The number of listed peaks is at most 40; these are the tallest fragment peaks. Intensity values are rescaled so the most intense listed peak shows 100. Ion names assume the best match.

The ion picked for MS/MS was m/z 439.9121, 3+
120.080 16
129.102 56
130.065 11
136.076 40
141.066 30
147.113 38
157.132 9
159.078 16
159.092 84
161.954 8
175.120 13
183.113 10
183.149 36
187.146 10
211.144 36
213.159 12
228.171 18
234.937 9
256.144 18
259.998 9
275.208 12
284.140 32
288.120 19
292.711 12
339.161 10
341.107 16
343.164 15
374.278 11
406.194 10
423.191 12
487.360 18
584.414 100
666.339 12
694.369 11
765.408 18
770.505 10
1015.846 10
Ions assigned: 147.113 [y1+ +K], 275.208 [y2+ +K], 374.278 [y3+ +V], 487.360 [y4+ +I], 584.414 [y5+ +P], 292.711 [y5++], 159.078 [b2+ +TG], 288.120 [b3+ +E], 129.102 [y1-H2O+], 141.066 [b2-H2O+], 183.149 [int PI-CO], 211.144 [int PI], 213.159 [int IV], 228.171 [int VK], 256.144 [int PW-CO], 284.140 [int PW], 136.076 [imm Y], 159.092 [imm W]
Plausible peptides:
1. TGEYPWPIVKK (0.99)
Mass error: +1.2 ppm; Stretches of unproven order: T1-G2, Y4-W6

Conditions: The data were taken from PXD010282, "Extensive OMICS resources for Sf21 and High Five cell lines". Organisms in this study: Spodoptera frugiperda and Trichoplusia ni. Digestion enzyme: trypsin. Fragment peaks have been charge-reduced to 1+ wherever their charge could be determined.